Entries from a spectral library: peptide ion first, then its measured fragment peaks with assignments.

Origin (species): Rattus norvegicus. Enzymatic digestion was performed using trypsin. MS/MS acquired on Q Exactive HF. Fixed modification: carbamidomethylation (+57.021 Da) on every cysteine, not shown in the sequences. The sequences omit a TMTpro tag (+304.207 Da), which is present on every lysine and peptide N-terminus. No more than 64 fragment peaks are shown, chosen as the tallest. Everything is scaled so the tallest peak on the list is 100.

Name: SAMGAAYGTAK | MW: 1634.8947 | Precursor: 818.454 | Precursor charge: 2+
#1 [110.0713] 1
#2 [179.1696] 1
#3 [230.1702] 9
#4 [232.1769] 2
#5 [233.1802] 5
#6 [305.2144] 6 "intact tag"
#7 [323.2249] 2
#8 [364.2511] 1 "a(1)"
#9 [376.2515] 1
#10 [388.2875] 2
#11 [392.2462] 10 "b(1)"
#12 [435.2888] 2 "a(2)"
#13 [445.2723] 1 "b(2)-H2O"
#14 [451.3199] 14 "y(1)"
#15 [463.2835] 9 "b(2)"
#16 [522.3569] 9 "y(2)"
#17 [566.3284] 2 "a(3)"
#18 [594.3239] 10 "b(3)"
#19 [623.4045] 5 "y(3)"
#20 [651.3454] 9 "b(4)"
#21 [680.4260] 17 "y(4)"
#22 [694.3877] 4 "a(5)"
#23 [722.3826] 18 "b(5)"
#24 [765.4242] 2 "a(6)"
#25 [793.4192] 23 "b(6)"
#26 [796.9785] 3
#27 [809.4490] 5 "precursor-H2O^2+"
#28 [843.4889] 14 "y(5)"
#29 [914.5261] 12 "y(6)"
#30 [928.4882] 3 "a(7)"
#31 [956.4828] 13 "b(7)"
#32 [981.5860] 2
#33 [985.5638] 4 "y(7)"
#34 [1013.5043] 7 "b(8)"
#35 [1042.5852] 11 "y(8)"
#36 [1070.5221] 1
#37 [1083.5262] 1
#38 [1086.5571] 2 "a(9)"
#39 [1089.5446] 1
#40 [1094.6713] 1
#41 [1096.5422] 2 "b(9)-H2O"
#42 [1114.5522] 8 "b(9)"
#43 [1165.7068] 4
#44 [1167.5779] 3 "b(10)-H2O"
#45 [1173.6262] 6 "y(9)"
#46 [1185.5903] 6 "b(10)"
#47 [1203.6022] 2
#48 [1244.6648] 5 "y(10)"
#49 [1250.6150] 2
#50 [1278.7902] 2
#51 [1331.6945] 5
#52 [1393.8173] 1
#53 [1403.7291] 4
#54 [1406.7393] 5
#55 [1445.7469] 1
#56 [1450.8447] 1
#57 [1456.7527] 6
#58 [1461.7705] 9
#59 [1474.7635] 56
#60 [1479.7797] 61
#61 [1506.7719] 2
#62 [1579.8833] 3
#63 [1618.9142] 2
#64 [1635.9008] 100 "precursor"
$$$$
Match confidence: 99%